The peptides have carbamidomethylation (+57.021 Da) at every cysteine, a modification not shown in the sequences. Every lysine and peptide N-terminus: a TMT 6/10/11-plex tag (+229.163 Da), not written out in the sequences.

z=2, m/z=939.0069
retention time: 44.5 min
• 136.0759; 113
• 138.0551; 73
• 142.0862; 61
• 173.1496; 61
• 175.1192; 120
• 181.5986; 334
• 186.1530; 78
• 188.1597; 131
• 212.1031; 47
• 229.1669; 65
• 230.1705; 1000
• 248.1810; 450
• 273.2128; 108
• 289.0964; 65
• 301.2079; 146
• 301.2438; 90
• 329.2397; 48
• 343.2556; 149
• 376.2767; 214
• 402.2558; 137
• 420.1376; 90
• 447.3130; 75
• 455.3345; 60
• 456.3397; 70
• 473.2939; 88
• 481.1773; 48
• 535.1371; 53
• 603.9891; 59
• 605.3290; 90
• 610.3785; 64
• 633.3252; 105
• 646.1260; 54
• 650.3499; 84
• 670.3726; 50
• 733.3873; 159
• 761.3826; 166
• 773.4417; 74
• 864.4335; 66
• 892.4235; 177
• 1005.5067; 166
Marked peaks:
mz,ion
376.2767,y1+
447.3130,y2+
610.3785,y3+
773.4417,y4+
301.2079,b1+
402.2558,b2+
473.2939,b3+
633.3252,b4+
761.3826,b5+
892.4235,b6+
1005.5067,b7+
273.2128,a1+
605.3290,a4+
733.3873,a5+
864.4335,a6+
420.1376,int. CQM
136.0759,imm Y
230.1705,tag ion
Putative peptide: ATACQMLVYYAK
How sure: 99%
Monoisotopic mass: 1875.9993 Da
Mass error: -0.0 ppm
Explained intensity: 57%
Cleavages seen: 11 of 11
Protein match: Ran-binding protein 6 (Ranbp6, D4A634)
Residues: 687-698
Taxon: Rattus norvegicus
Residues whose order the peaks leave open: none

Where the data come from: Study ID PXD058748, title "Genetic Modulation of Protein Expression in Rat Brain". The sample was prepared from Rattus norvegicus. Conditions of this sample: material: whole brain. Protein cleavage by trypsin. Instrument = Orbitrap Fusion; fragmentation = HCD.